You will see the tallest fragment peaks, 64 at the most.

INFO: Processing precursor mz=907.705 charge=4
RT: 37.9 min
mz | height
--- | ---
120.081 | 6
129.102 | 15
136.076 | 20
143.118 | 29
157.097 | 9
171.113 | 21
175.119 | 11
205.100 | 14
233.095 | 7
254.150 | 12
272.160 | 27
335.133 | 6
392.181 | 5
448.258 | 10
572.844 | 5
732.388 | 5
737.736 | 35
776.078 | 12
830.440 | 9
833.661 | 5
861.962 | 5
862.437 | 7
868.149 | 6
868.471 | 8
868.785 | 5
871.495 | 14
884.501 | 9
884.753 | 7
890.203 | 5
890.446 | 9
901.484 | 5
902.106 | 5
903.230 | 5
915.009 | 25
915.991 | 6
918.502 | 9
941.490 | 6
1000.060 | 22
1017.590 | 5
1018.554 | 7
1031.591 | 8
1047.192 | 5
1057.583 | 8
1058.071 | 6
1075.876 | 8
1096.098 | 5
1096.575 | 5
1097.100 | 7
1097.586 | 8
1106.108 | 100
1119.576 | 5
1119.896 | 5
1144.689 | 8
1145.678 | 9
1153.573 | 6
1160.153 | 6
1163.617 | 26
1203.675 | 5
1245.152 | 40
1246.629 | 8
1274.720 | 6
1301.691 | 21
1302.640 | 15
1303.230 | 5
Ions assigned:
136.076,Y immonium
143.118,a(2)
171.113,b(2)
175.119,y(1)
205.100,int(TM-CO)
233.095,int(TM)
254.150,b(3)-H2O
272.160,b(3)
335.133,int(NGY)
392.181,int(IYD)
737.736,y(19)+++
776.078,y(20)+++
830.440,y(21)+++
871.495,y(14)++
901.484,y(7)-NH3
915.009,y(15)++
941.490,y(24)+++
1000.060,y(17)++
1017.590,y(8)
1057.583,y(18)++
1075.876,y(28)+++
1097.100,y(19)-H2O++
1097.586,y(19)-NH3++
1106.108,y(19)++
1163.617,y(20)++
1203.675,y(9)
1245.152,y(21)++
1274.720,y(10)
1301.691,y(22)++
Hits: {"AVTMSDSNGYIYDPDGISPEKLAWVMELKNKR": "99%"}
Modifications: none; Molecular formula: C160H251N41O51S2; Explained intensity: 67%; Bonds covered: 16 of 31; Taxon: Akkermansia muciniphila

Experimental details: The sample under study is from Akkermansia muciniphila ATCC BAA-835. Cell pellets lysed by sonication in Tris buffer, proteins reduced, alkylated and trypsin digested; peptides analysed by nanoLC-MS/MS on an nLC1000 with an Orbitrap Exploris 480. The sample: strain: MucT (ATCC BAA-835); material: cells; medium: basal medium; treatment: vehicle control; time: 12 h. Digestion protease: trypsin. Note that the data were acquired on Orbitrap Exploris 480 with HCD fragmentation.